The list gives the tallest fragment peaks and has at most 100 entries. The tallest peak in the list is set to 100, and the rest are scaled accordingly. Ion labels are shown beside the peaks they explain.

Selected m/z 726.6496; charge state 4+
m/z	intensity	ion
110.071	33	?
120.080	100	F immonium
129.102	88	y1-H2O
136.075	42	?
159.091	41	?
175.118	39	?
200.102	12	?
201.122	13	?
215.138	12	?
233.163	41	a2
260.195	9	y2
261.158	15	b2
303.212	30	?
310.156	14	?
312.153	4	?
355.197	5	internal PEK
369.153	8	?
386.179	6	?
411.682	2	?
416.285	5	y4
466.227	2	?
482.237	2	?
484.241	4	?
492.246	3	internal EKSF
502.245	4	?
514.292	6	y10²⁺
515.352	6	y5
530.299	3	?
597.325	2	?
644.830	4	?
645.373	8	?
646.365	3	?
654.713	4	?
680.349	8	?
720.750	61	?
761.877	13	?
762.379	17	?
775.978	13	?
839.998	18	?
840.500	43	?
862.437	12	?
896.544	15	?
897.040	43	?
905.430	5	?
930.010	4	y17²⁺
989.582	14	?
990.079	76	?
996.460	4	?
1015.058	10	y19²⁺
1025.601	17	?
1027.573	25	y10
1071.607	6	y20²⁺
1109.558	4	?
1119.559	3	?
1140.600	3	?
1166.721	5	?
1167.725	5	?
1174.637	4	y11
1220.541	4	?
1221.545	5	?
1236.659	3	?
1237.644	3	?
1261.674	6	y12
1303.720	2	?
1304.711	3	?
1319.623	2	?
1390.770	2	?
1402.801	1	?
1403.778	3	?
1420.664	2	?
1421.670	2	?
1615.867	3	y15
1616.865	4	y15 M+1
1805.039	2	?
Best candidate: LFTAESLIGLKN[+0.9840]PEKSFPVNSDVGVLK
Estimated probability: 75%
Other candidates: LFTAESLIGLKNPEKSFPVNSDVGVLK with an M+1 precursor, probability 10%
Deamidation and a 13C precursor both add about 1 Da.
Protein match: Coatomer subunit delta (ARCN1, P48444); Protein positions: 337-363; Neutral mass: 2902.569 Da

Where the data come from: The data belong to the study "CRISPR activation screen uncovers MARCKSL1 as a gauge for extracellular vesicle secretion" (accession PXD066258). Derived from Homo sapiens. The protease used was trypsin. Frag. method: HCD.